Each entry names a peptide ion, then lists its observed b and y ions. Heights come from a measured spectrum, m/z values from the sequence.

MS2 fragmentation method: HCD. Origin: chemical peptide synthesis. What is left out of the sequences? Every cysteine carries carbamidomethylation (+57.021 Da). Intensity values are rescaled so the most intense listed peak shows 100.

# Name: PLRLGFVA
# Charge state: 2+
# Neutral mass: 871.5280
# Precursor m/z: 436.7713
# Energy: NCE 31
m/z,RA,ion
684.419,100,b6
537.351,15,b5
342.713,14,b6 2+
775.482,12,y7
189.123,9,y2
662.398,8,y6
783.488,8,b7
367.245,5,b3
269.179,4,b5 2+
480.329,2,b4

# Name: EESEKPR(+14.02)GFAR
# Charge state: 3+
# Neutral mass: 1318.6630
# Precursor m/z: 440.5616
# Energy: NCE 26
m/z,RA,ion
531.296,100,y9 2+
359.211,39,y6 2+
423.259,34,y7 2+
487.780,17,y8 2+
595.817,15,y10 2+
259.092,5,b2
175.119,2,y1
450.246,2,y4
573.283,1,b10 2+

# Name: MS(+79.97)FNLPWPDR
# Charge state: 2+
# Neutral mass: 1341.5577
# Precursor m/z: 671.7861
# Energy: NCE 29
m/z,RA,ion
670.331,100,y5
387.199,22,y3
783.415,12,y6
897.458,11,y7
175.119,7,y1
573.278,6,y4
290.146,2,y2
299.046,2,b2
560.157,2,b4
1044.526,2,y8

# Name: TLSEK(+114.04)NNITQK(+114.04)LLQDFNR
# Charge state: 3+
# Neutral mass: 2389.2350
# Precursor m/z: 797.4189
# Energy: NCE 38
m/z,RA,ion
792.400,100,y6
905.484,87,y7
436.230,64,y3
679.316,60,y5
1147.622,39,y8
1376.728,38,y10
551.257,36,y4
215.139,34,b2
175.119,21,y1
1275.680,20,y9
289.162,10,y2
1489.812,10,y11
302.171,7,b3
901.437,6,b7
1603.855,5,y12
673.352,4,b5

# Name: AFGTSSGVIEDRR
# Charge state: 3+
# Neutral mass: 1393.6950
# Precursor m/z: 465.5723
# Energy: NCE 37
m/z,RA,ion
588.802,100,y11 2+
331.220,45,y2
175.119,39,y1
509.767,29,y9 2+
219.113,18,b2
466.251,18,y8 2+
560.291,18,y10 2+
166.114,14,y2 2+
422.735,10,y7 2+
662.336,8,y12 2+
688.374,6,y5
223.627,5,y3 2+
344.690,5,y5 2+
446.247,5,y3
276.134,3,b3
394.225,3,y6 2+
575.290,3,y4
844.464,3,y7
931.496,1,y8